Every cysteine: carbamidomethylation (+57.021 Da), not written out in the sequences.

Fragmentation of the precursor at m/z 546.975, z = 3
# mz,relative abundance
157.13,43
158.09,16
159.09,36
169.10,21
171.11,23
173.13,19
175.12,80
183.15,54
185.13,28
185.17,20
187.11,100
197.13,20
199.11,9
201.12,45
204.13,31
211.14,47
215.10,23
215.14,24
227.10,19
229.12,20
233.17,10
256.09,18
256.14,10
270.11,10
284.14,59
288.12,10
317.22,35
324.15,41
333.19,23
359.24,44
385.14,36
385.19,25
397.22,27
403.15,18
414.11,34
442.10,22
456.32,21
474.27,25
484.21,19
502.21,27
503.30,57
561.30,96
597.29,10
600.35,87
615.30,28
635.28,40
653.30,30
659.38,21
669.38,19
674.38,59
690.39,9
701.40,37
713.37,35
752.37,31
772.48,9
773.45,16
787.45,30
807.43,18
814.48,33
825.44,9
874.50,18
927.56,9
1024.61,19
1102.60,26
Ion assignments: 187.11 y_2-NH3, 600.35 y_5, 503.30 y_4, 201.12 a_2, 701.40 y_6, 159.09 imm. W, 317.22 y_3, 814.48 y_7, 204.13 y_2, 615.30 b_6, 397.22 internal PWI, 385.19 internal TPW, 229.12 b_2, 1024.61 y_9, 403.15 internal DGTE, 807.43 b_8-H2O, 288.12 internal GTE, 597.29 b_6-H2O, 270.11 internal GTE-H2O, 825.44 b_8, 927.56 y_8
Possible peptides:
* IDGTEVPLLTPWIGK (99%)
Formula: C77H123N17O22
Theoretical neutral mass: 1637.9029 Da
Share of listed intensity explained: 34%
Protein: NADH:ubiquinone oxidoreductase 41 kD complex I subunit (nuoE, Q5LPR9)
Protein positions: 222-236
Organism: Ruegeria pomeroyi
Observed mass: 1637.903 Da

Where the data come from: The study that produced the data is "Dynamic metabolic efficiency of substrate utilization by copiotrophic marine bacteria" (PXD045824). The study covers Alteromonas macleodii and Ruegeria pomeroyi DSS-3. Experimental condition: strain: DSS-3; material: cells; medium: glucose + acetate. The digest was prepared with trypsin. Measurements were performed with Orbitrap Fusion as the instrument.